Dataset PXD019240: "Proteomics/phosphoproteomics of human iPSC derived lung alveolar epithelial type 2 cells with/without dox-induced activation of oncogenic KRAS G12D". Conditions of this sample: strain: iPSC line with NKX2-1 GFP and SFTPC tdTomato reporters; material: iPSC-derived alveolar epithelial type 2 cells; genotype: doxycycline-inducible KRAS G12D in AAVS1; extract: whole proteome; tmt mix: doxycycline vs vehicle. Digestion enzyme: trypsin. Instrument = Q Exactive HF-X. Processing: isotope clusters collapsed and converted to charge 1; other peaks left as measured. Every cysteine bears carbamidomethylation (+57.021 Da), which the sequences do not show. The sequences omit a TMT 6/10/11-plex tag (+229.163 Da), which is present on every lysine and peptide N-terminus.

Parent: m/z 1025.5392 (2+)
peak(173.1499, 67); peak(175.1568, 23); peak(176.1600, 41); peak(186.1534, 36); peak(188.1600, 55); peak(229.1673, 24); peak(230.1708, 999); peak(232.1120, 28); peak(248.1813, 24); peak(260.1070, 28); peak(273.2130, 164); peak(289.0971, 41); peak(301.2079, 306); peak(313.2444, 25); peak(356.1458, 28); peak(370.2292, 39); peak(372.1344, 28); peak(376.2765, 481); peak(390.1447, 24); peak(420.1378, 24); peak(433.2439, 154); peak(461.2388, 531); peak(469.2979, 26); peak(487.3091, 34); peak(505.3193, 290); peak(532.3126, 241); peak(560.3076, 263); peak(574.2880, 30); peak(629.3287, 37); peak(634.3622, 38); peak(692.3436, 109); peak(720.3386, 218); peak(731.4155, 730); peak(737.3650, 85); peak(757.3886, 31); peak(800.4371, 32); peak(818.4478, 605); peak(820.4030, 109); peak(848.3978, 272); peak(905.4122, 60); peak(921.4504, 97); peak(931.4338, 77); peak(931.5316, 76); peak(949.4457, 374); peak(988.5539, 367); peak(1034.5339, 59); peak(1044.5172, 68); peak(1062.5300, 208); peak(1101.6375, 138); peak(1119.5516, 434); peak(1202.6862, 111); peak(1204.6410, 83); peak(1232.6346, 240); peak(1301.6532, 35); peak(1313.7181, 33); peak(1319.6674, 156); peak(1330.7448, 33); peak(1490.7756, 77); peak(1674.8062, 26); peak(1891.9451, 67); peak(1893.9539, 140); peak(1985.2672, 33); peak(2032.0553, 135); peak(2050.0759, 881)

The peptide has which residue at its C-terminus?
Lysine, K.

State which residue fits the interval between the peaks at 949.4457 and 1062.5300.
Gap: 113.0843 | Match: leucine or isoleucine (L/I) | Residue mass: 113.0841

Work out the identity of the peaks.
376.28 [y1], 505.32 [y2], 634.36 [y3], 731.42 [y4], 818.45 [y5], 931.53 [y6], 988.55 [y7], 1101.64 [y8], 1202.69 [y9], 1330.74 [y10], 1490.78 [y11], 301.21 [b1], 461.24 [b2], 560.31 [b3], 720.34 [b4], 848.40 [b5], 949.45 [b6], 1062.53 [b7], 1119.55 [b8], 1232.63 [b9], 1319.67 [b10], 1674.81 [b13], 487.31 [y2-18], 800.44 [y5-18], 1313.72 [y10-17], 931.43 [b6-18], 1044.52 [b7-18], 1301.65 [b10-18], 273.21 [a1], 433.24 [a2], 532.31 [a3], 692.34 [a4], 820.40 [a5], 921.45 [a6], 1034.53 [a7], 1204.64 [a9], 2050.08 [prec], 232.11 [int(CV-28)], 260.11 [int(CV)], 289.10 [int(CQ)], 356.15 [int(PEE)], 372.13 [int(CQT-18)], 390.14 [int(CQT)], 420.14 [int(CVC)], 230.17 [intact tag]

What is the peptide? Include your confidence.
ACVCQTLGISPEEK
Probability: 99%
Competing matches: none close

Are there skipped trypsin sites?
Missed cleavages: none.

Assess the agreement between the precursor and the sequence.
Calculated m/z 1025.5393 implies an error of -0.1 ppm.

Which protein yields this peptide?
Structural maintenance of chromosomes flexible hinge domain-containing protein 1 (SMCHD1, A6NHR9), residues 58 to 71.